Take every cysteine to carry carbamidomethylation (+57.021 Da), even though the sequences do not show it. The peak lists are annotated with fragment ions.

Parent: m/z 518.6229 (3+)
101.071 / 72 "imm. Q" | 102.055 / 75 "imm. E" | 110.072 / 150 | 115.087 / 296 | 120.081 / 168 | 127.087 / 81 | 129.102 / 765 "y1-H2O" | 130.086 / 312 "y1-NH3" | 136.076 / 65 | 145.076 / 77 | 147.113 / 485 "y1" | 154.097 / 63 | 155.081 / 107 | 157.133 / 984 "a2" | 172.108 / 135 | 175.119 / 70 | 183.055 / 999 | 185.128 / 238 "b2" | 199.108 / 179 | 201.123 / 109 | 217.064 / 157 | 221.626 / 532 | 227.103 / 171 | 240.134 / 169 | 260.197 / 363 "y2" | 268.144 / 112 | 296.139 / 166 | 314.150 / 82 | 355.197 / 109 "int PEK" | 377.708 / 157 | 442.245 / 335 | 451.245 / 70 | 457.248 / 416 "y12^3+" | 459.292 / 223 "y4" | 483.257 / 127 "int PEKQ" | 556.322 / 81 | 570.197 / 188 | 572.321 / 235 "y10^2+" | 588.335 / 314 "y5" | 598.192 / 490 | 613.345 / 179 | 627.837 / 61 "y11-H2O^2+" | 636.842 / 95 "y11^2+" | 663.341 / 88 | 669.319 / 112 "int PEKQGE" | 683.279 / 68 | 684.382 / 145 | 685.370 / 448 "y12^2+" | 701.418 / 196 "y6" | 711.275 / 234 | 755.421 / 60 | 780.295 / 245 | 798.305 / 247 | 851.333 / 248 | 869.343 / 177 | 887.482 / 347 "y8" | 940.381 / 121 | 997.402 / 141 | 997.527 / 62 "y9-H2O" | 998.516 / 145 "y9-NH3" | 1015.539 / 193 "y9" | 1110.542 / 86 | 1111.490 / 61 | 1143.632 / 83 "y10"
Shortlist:
1. ALPEKQGEIEAQIK 99%
Modifications: none
Theoretical neutral mass: 1552.8461 Da
Explained intensity: 47%
Backbone bonds with an ion: 10 of 13
Measured neutral mass: 1552.847 Da
Residues the ladder does not order: A1-L2, G7-E8, A11-Q12

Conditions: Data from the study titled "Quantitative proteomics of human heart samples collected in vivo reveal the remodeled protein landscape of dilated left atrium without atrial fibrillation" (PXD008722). Sample: Homo sapiens. Experimental condition: material: right atrium biopsy; clinical group: mitral valve regurgitation; fraction: 10. Proteolytic enzyme: trypsin. Fragmentation was carried out by HCD, with Q Exactive as the instrument.